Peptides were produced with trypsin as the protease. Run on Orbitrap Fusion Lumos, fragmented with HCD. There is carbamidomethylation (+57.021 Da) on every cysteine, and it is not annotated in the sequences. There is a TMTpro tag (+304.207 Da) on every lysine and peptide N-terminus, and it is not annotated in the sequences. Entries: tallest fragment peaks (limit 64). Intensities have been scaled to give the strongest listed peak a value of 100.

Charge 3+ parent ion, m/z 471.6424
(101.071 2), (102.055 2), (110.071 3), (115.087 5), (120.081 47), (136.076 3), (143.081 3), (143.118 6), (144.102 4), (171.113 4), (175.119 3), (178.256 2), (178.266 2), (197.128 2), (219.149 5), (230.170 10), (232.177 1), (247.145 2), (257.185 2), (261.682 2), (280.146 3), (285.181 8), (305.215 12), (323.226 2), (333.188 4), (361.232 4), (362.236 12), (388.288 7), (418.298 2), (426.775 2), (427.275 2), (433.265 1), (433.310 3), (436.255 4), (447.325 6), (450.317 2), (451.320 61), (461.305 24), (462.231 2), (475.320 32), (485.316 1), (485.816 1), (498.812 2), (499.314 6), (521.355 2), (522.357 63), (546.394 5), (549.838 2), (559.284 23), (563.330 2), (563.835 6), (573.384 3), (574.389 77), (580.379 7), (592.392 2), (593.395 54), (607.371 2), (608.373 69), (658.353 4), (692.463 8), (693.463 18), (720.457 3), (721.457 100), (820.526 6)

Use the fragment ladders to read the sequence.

Precursor neutral mass is 1411.905 Da (m/z 471.6424, charge state 3+).

y ladder as read from the C-terminus, with water plus a proton (19.018) as the base:
y1 451.320: +432.302 = K(+304.21)
y2 522.357: +71.037 = A
y3 593.395: +71.038 = A
y4 692.463: +99.068 = V
Last y ion to MH+: 720.45 = an unresolved gap

b ions in order from the N-terminus, measured from a proton (1.007):
b1 362.236: +361.229 = G with the terminal +304.21
b2 461.305: +99.069 = V
b3 608.373: +147.068 = F
b4 721.457: +113.084 = L/I
b5 820.526: +99.069 = V
Spacing between the final b ion and MH+ minus water: 574.38 = an unresolved gap

Match = GVFIVAAK, mass (calc.) = 1411.905 Da. Caveat: nothing in these steps tells L from I.

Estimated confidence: confident
Annotated peaks: 451.320 = y1, 522.357 = y2, 261.682 = y2^2, 593.395 = y3, 692.463 = y4, 362.236 = b1, 461.305 = b2, 608.373 = b3, 721.457 = b4, 820.526 = b5, 433.310 = a2, 580.379 = a3, 693.463 = a4, 115.087 = internal AA-28, 143.081 = internal AA, 143.118 = internal VA-28, 171.113 = internal VA, 219.149 = internal VF-28, 247.145 = internal VF, 120.081 = Imm-F, 305.215 = intact tag